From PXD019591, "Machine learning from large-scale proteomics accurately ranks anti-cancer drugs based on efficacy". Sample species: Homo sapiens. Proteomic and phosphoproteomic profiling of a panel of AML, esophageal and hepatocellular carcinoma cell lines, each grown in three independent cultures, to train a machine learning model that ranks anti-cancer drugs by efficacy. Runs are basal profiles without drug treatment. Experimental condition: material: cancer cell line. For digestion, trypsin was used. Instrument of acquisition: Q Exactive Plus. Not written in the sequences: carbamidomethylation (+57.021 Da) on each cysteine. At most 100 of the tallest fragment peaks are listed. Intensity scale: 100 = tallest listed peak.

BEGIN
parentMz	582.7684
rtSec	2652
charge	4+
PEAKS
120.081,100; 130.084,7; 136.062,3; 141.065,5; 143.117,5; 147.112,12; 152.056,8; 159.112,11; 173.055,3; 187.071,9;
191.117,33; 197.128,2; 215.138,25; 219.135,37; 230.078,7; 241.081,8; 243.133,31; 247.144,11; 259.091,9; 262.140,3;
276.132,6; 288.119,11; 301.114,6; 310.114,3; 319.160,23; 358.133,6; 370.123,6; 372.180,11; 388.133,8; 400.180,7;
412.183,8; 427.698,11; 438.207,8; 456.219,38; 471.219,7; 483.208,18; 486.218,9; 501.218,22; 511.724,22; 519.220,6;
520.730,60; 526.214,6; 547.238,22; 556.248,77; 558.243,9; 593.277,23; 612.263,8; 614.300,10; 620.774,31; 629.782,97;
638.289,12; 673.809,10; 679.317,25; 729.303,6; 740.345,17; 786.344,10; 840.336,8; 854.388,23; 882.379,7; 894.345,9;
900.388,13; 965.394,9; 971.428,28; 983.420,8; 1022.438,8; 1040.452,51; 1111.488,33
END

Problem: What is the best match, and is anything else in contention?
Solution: IEEELGDNAVFAGENFHHGDK - 0.99

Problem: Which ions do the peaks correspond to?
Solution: 120.08 imm. F, 130.08 y1-NH3, 147.11 y1, 173.06 int. GD, 187.07 int. GE, 215.14 a2, 230.08 int. DN, 241.08 int. EE-H2O, 243.13 b2, 247.14 int. VF, 259.09 int. EE, 262.14 y2, 276.13 int. FAG, 301.11 int. DNA, 310.11 int. HGD, 319.16 y3, 358.13 int. GDNA, 370.12 int. EEE-H2O, 388.13 int. EEE, 400.18 int. LGDN, 427.70 y7 2+, 438.21 y4-H2O, 456.22 y4, 483.21 b4-H2O, 501.22 b4, 511.72 y9-H2O 2+, 520.73 y9 2+, 547.24 y10-H2O 2+, 556.25 y10 2+, 593.28 y5, 614.30 b5, 620.77 y11-H2O 2+, 629.78 y11 2+, 679.32 y12 2+, 740.35 y6, 786.34 b7, 854.39 y7, 882.38 b8-H2O, 900.39 b8, 971.43 b9, 1022.44 y9-H2O, 1040.45 y9, 1111.49 y10

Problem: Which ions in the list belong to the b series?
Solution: b2, b4, b5, b7, b8 and b9.

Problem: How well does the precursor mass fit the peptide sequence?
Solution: Referenced to the computed m/z of 582.7686, the error is -0.4 ppm.

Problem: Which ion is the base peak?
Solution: The peak at m/z 120.081 is assigned to imm. F, which represents the immonium ion of phenylalanine.